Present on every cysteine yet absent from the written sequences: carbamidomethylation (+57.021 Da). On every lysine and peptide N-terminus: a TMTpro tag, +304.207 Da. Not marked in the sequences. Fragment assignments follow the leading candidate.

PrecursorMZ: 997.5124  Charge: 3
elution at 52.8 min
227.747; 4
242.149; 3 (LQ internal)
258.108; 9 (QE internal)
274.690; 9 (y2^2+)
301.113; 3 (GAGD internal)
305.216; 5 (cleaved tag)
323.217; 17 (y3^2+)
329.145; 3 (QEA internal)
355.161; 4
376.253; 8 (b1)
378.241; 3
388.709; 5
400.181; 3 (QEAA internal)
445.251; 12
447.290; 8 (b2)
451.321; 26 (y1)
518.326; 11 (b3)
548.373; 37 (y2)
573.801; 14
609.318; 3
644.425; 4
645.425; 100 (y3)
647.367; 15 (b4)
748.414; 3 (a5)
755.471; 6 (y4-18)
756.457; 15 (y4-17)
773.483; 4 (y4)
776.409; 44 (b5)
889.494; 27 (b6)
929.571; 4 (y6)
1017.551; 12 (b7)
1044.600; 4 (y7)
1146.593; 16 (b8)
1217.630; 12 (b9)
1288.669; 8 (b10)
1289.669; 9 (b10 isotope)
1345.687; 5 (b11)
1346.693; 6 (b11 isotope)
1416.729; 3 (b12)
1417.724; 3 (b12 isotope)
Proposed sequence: AAAEELQEAAGAGDGATEN[+0.9840]GVQPPK
Confidence in the match: 98%
Error: +0.9 ppm
Explained intensity: 90%
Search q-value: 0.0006
Protein match: Ribosome production factor 1 (RPF1, Q9H9Y2)
Position in protein: 20-44
Organism: Homo sapiens
Observed mass: 2989.515 Da

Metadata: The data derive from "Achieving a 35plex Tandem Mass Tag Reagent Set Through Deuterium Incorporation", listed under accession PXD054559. Source species: Homo sapiens. Sample conditions: material: cells. Protease used: trypsin. The data were collected using HCD fragmentation.